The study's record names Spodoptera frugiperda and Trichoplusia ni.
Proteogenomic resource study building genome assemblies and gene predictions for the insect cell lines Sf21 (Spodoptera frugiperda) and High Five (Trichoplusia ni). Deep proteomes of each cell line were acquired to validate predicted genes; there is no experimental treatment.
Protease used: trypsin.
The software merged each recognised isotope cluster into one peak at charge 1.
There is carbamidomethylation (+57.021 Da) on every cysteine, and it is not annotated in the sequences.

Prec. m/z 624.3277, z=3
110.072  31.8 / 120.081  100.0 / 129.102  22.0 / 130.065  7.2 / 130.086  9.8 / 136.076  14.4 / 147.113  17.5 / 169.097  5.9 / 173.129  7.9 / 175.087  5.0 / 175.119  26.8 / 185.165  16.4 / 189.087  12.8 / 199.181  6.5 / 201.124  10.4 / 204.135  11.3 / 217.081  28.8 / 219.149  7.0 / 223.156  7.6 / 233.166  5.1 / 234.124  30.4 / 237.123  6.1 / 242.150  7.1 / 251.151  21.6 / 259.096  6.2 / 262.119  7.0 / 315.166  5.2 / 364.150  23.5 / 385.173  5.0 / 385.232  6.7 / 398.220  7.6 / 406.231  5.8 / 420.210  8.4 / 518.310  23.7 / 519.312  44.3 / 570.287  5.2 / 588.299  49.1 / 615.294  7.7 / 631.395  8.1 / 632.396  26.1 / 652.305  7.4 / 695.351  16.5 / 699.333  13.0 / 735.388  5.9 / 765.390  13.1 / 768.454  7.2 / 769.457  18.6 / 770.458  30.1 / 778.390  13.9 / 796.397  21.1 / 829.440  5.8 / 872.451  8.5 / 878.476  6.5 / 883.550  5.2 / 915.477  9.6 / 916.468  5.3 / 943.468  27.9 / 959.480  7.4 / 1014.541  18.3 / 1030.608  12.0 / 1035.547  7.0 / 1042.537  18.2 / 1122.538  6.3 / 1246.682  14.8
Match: RLYFDTFVLQPASEGK, probability 0.99
Modifications: none
Share of listed intensity explained: 44%
Bond coverage: 8 of 15
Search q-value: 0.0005
Precursor neutral mass: 1869.961 Da
Stretches of unproven order: R1-D5, L9-Q10, P11-A12, S13-E14
Identified fragments:
147.113	y1
204.135	y2
420.210	y4
588.299	y6
829.440	y8
695.351	b5
796.397	b6
943.468	b7
1042.537	b8
129.102	y1-H2O
130.086	y1-NH3
315.166	y3-H2O
237.123	y5-H2O²⁺
570.287	y6-H2O
699.333	y7-NH3
778.390	b6-H2O
915.477	a7
1014.541	a8
364.150	int. FDT
385.173	int. PASE
120.081	Imm-F
136.076	Imm-Y